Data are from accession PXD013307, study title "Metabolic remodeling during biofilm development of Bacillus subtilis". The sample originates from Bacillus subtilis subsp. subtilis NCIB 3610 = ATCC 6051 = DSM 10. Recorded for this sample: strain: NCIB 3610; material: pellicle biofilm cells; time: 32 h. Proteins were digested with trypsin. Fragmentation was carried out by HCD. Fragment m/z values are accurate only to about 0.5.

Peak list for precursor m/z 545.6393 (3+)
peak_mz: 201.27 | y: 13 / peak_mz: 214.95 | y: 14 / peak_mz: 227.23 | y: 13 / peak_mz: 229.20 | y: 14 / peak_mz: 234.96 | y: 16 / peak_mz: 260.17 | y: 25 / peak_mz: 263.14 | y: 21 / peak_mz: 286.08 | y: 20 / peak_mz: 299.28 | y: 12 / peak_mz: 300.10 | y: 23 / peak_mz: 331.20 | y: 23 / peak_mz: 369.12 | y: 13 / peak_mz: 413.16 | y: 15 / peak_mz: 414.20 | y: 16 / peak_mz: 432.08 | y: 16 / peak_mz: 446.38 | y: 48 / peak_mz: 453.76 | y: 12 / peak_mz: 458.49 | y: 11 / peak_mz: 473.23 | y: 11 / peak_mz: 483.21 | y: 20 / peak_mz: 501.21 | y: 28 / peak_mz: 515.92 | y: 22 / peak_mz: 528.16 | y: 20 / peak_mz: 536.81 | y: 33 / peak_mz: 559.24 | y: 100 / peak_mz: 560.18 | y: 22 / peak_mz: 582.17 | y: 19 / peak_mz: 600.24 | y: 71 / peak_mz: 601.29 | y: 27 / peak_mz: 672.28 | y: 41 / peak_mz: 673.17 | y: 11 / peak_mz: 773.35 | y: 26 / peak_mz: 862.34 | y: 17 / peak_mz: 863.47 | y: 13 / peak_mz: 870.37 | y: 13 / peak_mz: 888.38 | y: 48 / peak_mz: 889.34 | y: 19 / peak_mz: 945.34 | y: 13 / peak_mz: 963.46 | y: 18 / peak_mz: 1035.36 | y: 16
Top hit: KAVDSVFDTILDALK
Match probability: 99%
Modifications: none | Elemental formula: C74H123N17O24 | Precursor error: +2.1 ppm | Bond coverage: 11 of 14 | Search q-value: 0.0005 | Protein match: DNA-binding protein HU 1 (hbs, P08821) | Species: Bacillus subtilis | Observed mass: 1633.896 Da
Peak assignments:
peak_mz: 201.27 | y: 13 | label: ? / peak_mz: 214.95 | y: 14 | label: ? / peak_mz: 227.23 | y: 13 | label: ? / peak_mz: 229.20 | y: 14 | label: ? / peak_mz: 234.96 | y: 16 | label: ? / peak_mz: 260.17 | y: 25 | label: y2 / peak_mz: 263.14 | y: 21 | label: ? / peak_mz: 286.08 | y: 20 | label: ? / peak_mz: 299.28 | y: 12 | label: b3 / peak_mz: 300.10 | y: 23 | label: ? / peak_mz: 331.20 | y: 23 | label: y3 / peak_mz: 369.12 | y: 13 | label: ? / peak_mz: 413.16 | y: 15 | label: ? / peak_mz: 414.20 | y: 16 | label: b4 / peak_mz: 432.08 | y: 16 | label: b8 2+ / peak_mz: 446.38 | y: 48 | label: y4 / peak_mz: 453.76 | y: 12 | label: ? / peak_mz: 458.49 | y: 11 | label: ? / peak_mz: 473.23 | y: 11 | label: a5 or b9-H2O 2+ / peak_mz: 483.21 | y: 20 | label: b5-H2O / peak_mz: 501.21 | y: 28 | label: b5 / peak_mz: 515.92 | y: 22 | label: ? / peak_mz: 528.16 | y: 20 | label: ? / peak_mz: 536.81 | y: 33 | label: ? / peak_mz: 559.24 | y: 100 | label: y5 / peak_mz: 560.18 | y: 22 | label: y5 iso1 / peak_mz: 582.17 | y: 19 | label: b6-H2O / peak_mz: 600.24 | y: 71 | label: b6 / peak_mz: 601.29 | y: 27 | label: b6 iso1 / peak_mz: 672.28 | y: 41 | label: y6 / peak_mz: 673.17 | y: 11 | label: y6 iso1 / peak_mz: 773.35 | y: 26 | label: y7 / peak_mz: 862.34 | y: 17 | label: b8 / peak_mz: 863.47 | y: 13 | label: ? / peak_mz: 870.37 | y: 13 | label: ? / peak_mz: 888.38 | y: 48 | label: y8 / peak_mz: 889.34 | y: 19 | label: y8 iso1 / peak_mz: 945.34 | y: 13 | label: ? / peak_mz: 963.46 | y: 18 | label: b9 / peak_mz: 1035.36 | y: 16 | label: y9